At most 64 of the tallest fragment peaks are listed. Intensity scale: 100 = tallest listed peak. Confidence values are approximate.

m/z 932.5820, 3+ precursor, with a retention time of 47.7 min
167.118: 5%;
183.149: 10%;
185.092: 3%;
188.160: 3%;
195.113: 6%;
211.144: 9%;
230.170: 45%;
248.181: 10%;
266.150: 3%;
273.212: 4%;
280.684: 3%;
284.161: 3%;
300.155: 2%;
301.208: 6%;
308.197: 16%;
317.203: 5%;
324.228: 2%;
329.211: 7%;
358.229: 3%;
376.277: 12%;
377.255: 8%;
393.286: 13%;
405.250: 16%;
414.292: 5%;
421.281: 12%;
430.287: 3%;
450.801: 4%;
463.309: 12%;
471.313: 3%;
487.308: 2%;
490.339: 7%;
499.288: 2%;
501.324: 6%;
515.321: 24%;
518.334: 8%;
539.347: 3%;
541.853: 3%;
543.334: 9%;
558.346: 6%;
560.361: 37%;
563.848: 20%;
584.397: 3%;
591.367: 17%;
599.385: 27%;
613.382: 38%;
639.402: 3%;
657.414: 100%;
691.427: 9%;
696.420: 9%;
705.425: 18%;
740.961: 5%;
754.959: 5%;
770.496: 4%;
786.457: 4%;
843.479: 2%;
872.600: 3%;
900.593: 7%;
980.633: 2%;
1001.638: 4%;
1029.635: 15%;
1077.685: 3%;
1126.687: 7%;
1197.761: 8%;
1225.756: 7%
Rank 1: [TMT6plex]-ALEK[TMT6plex]EPVPSVLPPPLIPPSK[TMT6plex] (almost certain)
Elemental formula: C124[13C]12H226N25[15N]3O33
Monoisotopic mass: 2794.7181 Da
Error: +2.2 ppm
Explained intensity: 79%
Bonds covered: 16 of 19
Protein match: Epidermal growth factor receptor substrate 15-like 1 (Eps15l1, A0A8I6A726)
Taxon: Rattus norvegicus
Annotation: 167.118 [PP-CO internal], 183.149 [LP-CO internal], 185.092 [PS internal], 195.113 [PP internal], 211.144 [LP internal], 230.170 [intact tag], 266.150 [VPS-H2O internal], 273.212 [a1], 280.684 [y3++], 284.161 [VPS internal], 301.208 [b1], 308.197 [LPP internal], 324.228 [PLI internal], 329.211 [y4++], 376.277 [y1], 405.250 [LPPP internal], 414.292 [b2], 421.281 [PPLI internal], 450.801 [b4++], 463.309 [y2], 487.308 [EK[TMT6plex] internal], 515.321 [b5++], 518.334 [PPPLI internal], 539.347 [y8++], 543.334 [b3], 560.361 [y3], 563.848 [b6++], 613.382 [b7++], 639.402 [y4-H2O], 657.414 [y4], 696.420 [b9-H2O++], 705.425 [b9++], 754.959 [b10++], 770.496 [y5], 872.600 [a4], 900.593 [b4], 980.633 [y7], 1001.638 [a5], 1029.635 [b5], 1077.685 [y8], 1126.687 [b6], 1197.761 [a7], 1225.756 [b7]

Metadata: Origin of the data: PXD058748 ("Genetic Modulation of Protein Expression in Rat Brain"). The sample was prepared from Rattus norvegicus. Conditions of this sample: material: whole brain. Digested with trypsin. Note that the data were acquired on Orbitrap Fusion with HCD fragmentation.